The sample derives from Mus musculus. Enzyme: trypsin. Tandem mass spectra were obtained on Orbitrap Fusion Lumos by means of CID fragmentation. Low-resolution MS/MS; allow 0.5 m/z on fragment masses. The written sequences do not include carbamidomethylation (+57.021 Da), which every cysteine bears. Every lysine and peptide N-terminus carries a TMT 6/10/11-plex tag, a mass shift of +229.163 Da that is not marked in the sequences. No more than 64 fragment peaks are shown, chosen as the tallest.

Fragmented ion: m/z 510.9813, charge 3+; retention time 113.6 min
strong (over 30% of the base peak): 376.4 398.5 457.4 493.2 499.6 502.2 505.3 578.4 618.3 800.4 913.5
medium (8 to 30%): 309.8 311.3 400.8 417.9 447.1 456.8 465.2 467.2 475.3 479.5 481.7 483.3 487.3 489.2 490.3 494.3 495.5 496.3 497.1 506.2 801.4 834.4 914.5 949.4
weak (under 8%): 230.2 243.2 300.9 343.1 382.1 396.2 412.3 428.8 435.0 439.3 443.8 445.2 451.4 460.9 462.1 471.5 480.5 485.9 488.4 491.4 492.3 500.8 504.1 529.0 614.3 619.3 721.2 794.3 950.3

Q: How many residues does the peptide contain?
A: Its length is 9 residues.

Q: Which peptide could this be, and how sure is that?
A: GVLDWLIEK
Conf.: 0.99

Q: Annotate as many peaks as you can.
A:
505.3 y_2
457.4 b_6++
376.4 y_1
913.5 b_6
578.4 b_8++
618.3 y_3
800.4 b_5
309.8 y_3++
400.8 b_5++
487.3 y_2-H2O
506.2 y_2 13C
914.5 b_6 13C
801.4 b_5 13C
619.3 y_3 13C
488.4 y_2-H2O 13C
614.3 b_4

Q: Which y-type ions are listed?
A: y1, y2 and y3.

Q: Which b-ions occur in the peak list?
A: b4, b5, b6 and b8.

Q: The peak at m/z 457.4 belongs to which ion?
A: m/z 457.4 is assigned as b_6++, that is, the first 6 residues (GVLDWL), charge 2+.